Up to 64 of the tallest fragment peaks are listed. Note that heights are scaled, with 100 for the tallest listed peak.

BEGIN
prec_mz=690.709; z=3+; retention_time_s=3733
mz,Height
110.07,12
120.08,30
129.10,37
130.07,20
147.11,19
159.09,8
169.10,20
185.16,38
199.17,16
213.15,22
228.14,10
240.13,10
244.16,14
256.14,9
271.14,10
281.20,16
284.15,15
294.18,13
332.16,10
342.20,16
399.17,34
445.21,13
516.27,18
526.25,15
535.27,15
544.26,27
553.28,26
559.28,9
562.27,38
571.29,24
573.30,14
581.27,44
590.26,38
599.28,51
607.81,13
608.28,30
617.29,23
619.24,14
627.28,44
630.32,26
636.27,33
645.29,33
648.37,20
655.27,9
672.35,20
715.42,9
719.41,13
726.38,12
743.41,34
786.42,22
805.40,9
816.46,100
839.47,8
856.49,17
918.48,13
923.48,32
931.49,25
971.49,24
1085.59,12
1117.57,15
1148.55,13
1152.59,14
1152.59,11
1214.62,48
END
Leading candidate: APAYINLLPWDPAFEKPK (99%)
Modified residues: none
Elemental formula: C101H148N22O25
Monoisotopic mass: 2069.0986 Da
Bonds covered: 11 of 17
Order taken from the database: A1-P2, Y4-N6, F14-P17
Labelled peaks:
  120.08 Imm-F
  129.10 y_1-18
  147.11 y_1
  159.09 Imm-W
  169.10 b_2
  240.13 b_3
  332.16 int(PAY)
  399.17 int(PWD)
  445.21 int(PAFE)
  607.81 y_10^2
  630.32 b_6
  648.37 y_5
  719.41 y_6
  726.38 b_7-17
  743.41 b_7
  816.46 y_7
  839.47 b_8-17
  856.49 b_8
  931.49 y_8
  1117.57 y_9
  1214.62 y_10

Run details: Enzymatic digestion was performed using trypsin.